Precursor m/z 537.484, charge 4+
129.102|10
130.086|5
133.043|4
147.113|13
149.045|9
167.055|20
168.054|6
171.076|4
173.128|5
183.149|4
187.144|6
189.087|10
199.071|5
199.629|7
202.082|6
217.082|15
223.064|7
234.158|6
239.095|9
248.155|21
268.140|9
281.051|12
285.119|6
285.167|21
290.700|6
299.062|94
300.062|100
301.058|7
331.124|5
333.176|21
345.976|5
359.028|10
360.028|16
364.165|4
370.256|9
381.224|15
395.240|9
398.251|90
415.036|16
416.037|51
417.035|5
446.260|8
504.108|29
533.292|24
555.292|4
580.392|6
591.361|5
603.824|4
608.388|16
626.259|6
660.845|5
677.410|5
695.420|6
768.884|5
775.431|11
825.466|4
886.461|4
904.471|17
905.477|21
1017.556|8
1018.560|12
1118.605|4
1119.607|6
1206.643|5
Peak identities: y1+ +K at 147.113, y3+ +C(+57.02)G at 364.165, y5+ +DF at 626.259, y1-H2O+ at 129.102, y1-NH3+ at 130.086, imm(C(cam)) at 133.043
Putative peptide: KMEVWQHGTYTC(+57.02)DFC(+57.02)GK, 0.60

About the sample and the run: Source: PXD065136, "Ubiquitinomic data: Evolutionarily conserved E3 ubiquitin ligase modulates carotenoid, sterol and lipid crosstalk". This one is from Phaffia rhodozyma. Recorded for this sample: strain: CBS 6938; genotype: wild type; material: cells; time: 12 h culture; extract: K-ε-GG ubiquitin remnant peptide enrichment. enzyme=trypsin. Peptides were fragmented with HCD and the spectra were recorded on Q Exactive HF-X.